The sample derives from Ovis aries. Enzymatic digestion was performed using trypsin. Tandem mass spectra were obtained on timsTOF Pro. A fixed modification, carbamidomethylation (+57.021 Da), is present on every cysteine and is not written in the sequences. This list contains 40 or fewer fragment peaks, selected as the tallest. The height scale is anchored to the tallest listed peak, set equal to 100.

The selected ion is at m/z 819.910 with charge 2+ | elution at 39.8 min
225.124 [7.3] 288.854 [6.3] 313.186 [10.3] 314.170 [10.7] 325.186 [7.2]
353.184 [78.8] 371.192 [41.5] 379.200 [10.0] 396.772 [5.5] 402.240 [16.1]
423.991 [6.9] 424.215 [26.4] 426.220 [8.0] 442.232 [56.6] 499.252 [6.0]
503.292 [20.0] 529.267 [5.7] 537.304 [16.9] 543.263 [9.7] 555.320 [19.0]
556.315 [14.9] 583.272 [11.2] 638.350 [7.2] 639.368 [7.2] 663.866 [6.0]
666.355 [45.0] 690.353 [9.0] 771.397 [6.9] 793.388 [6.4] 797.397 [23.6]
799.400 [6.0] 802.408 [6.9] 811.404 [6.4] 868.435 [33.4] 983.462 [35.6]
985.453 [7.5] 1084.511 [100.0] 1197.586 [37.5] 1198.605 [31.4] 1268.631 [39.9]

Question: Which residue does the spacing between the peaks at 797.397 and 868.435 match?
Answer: With a residue mass of 71.037, alanine (A) matches the gap of 71.038.

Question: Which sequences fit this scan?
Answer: ELQALTDAMYTNLR
Conf.: near certain, 99%

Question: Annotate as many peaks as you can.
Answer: 402.240 = y3; 503.292 = y4; 666.355 = y5; 797.397 = y6; 868.435 = y7; 983.462 = y8; 1084.511 = y9; 1197.586 = y10; 1268.631 = y11; 371.192 = b3; 442.232 = b4; 555.320 = b5; 771.397 = b7; 225.124 = b2-H2O; 353.184 = b3-H2O; 424.215 = b4-H2O; 537.304 = b5-H2O; 638.350 = b6-H2O; 811.404 = prec-NH3 2+; 313.186 = int. LQA

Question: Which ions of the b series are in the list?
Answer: b3, b4, b5 and b7.

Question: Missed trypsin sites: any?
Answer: None were missed.